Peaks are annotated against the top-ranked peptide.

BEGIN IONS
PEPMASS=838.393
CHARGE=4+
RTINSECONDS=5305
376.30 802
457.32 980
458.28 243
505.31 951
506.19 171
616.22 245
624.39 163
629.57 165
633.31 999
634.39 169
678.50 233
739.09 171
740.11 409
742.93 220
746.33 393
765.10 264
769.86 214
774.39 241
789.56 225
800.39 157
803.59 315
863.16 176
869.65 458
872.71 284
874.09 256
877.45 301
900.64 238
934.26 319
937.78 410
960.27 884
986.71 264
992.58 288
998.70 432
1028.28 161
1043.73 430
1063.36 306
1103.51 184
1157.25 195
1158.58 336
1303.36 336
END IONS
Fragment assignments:
ion	m/z
y3	633.31
b2	457.32
y2	505.31
y1	376.30
y13^2	869.65
y15^2	998.70
b14^2	937.78
y4	746.33
b18-H2O^2	1158.58
b21^2	1303.36
y14^2	934.26
y12^2	803.59
y16^2	1063.36
b6	877.45
b13^2	872.71
b2 isotope	458.28
b10^2	678.50
b11^2	742.93
y2 isotope	506.19
y9^2	624.39
y5-NH3	800.39
What it could be:
#1 (tmt)-VQPPPET(ph)PAEEEMETETEAEALQEK(tmt) | firm, 98%
Modifications: a TMT 6/10/11-plex tag on the N-terminus, phosphorylation on T7 and a TMT 6/10/11-plex tag on K25
Elemental formula: C134[13C]8H227N30[15N]2O56PS
Bond coverage: 13 of 24
From protein: Proline-, glutamic acid- and leucine-rich protein 1 (PELP1, Q8IZL8)
Species: Homo sapiens
Residues the ladder does not order: V1-Q2, P3-E6, T7-A9, T15-E16, T17-A21

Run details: Taxonomy: Homo sapiens. The sample: strain: HEK293T; material: cells; extract: phosphopeptide enrichment (Fe-NTA); fraction: 2. The peptides result from digestion with trypsin. Acquisition details: instrument Orbitrap Fusion Lumos, fragmentation CID. Expect fragment mass errors of up to 0.5 m/z.